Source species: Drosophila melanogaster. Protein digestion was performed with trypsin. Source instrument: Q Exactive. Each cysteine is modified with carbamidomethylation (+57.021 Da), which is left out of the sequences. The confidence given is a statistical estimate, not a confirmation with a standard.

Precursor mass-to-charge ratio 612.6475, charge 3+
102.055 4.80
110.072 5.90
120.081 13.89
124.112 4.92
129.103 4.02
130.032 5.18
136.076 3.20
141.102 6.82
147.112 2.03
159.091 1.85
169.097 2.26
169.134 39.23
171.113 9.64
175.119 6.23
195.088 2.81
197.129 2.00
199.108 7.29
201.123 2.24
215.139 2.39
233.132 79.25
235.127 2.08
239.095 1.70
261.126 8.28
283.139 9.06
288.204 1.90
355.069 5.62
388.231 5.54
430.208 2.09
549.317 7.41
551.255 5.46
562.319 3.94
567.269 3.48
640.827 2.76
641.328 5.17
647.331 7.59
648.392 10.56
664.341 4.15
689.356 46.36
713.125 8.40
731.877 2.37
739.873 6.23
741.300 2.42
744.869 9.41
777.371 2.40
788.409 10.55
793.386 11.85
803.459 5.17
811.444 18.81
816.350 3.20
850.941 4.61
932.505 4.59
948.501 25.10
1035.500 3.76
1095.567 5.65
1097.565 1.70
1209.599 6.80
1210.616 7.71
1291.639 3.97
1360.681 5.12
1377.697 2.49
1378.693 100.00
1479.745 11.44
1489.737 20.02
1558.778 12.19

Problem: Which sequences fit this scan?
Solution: M(+15.99)LPTPANFHYVFNLR
Assignment confidence: confident
Lower-ranked matches: none

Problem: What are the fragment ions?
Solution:
* 110.072 = imm. H
* 120.081 = imm. F
* 136.076 = imm. Y
* 141.102 = internal-PA-28
* 169.097 = internal-PA
* 171.113 = internal-PT-28
* 175.119 = y1
* 197.129 = b2-64
* 199.108 = internal-PT
* 233.132 = a2
* 261.126 = b2
* 283.139 = internal-PAN
* 288.204 = y2
* 430.208 = internal-PANF
* 549.317 = y4
* 567.269 = internal-PANFH
* 640.827 = y10^2
* 648.392 = y5
* 689.356 = y11^2
* 739.873 = y12^2
* 788.409 = y13^2
* 811.444 = y6
* 948.501 = y7
* 1095.567 = y8
* 1209.599 = y9
* 1360.681 = y11-17
* 1377.697 = y11
* 1558.778 = y13-17